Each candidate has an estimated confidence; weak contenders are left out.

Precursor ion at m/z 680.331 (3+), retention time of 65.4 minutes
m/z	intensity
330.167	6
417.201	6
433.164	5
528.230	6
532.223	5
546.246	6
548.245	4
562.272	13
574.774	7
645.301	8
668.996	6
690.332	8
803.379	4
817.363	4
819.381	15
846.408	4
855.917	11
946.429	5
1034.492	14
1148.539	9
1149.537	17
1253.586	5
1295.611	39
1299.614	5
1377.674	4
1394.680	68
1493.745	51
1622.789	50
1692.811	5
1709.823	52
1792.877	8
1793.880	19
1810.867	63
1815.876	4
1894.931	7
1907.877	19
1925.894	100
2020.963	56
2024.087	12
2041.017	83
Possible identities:
1) LDTSEVVFNSKEQGSWGR	very high
PTMs: none
Chemical formula: C88H135N25O31
Share of listed intensity explained: 64%
Backbone bonds with an ion: 11 of 17
Neutral mass: 2037.971 Da
Residues whose order the peaks leave open: S10-E12, G14-R18
Identified fragments:
m/z 1925.894: y17
m/z 1394.680: y12
m/z 1810.867: y16
m/z 1709.823: y15
m/z 1493.745: y13
m/z 1622.789: y14
m/z 1295.611: y11
m/z 1907.877: y17-H2O
m/z 1034.492: y9
m/z 562.272: y5
m/z 1148.539: y10
m/z 690.332: y6
m/z 574.774: y10++
m/z 528.230: b5-H2O
m/z 417.201: b4
m/z 330.167: b3
m/z 803.379: y14-NH3++
m/z 846.408: y15-H2O++

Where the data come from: The material is from Homo sapiens. Sample details: material: esophageal biopsy. The protein sample was treated with trypsin for digestion. Instrument for these spectra: timsTOF Pro 2.